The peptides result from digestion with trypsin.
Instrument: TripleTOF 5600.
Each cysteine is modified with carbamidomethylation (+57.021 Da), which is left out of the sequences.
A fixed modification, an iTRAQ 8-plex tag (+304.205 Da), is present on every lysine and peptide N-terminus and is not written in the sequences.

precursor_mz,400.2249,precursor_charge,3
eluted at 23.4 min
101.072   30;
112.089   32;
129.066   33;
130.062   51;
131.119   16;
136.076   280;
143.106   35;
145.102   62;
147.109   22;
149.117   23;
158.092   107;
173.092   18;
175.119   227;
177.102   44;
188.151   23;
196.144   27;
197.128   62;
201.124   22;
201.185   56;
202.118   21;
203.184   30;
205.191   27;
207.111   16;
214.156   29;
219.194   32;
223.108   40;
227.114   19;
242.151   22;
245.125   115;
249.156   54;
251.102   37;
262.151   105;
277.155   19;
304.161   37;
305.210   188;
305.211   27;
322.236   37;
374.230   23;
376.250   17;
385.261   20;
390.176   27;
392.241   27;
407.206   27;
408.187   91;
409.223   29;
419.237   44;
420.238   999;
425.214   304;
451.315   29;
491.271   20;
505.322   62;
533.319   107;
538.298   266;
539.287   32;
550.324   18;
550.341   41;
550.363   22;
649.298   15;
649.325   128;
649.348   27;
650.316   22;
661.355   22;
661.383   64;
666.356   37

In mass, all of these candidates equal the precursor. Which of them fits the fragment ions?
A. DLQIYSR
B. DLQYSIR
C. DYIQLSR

Select A (DLQIYSR). Match counts for b and y ions: 8 for A, 6 for B and 3 for C.

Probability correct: 0.99
Fragment annotation: 420.238 b1 | 425.214 y3 | 136.076 imm(Y) | 538.298 y4 | 175.119 y1 | 649.325 y5-NH3 | 245.125 y2-NH3 | 533.319 b2 | 158.092 y1-NH3 | 262.151 y2 | 408.187 y3-NH3 | 661.383 b3 | 223.108 int YS-CO | 251.102 int YS | 666.356 y5 | 101.072 imm(Q) | 214.156 int LQ-CO | 392.241 a1 | 407.206 y3-H2O | 305.211 tag ion | 242.151 int LQ | 277.155 int IY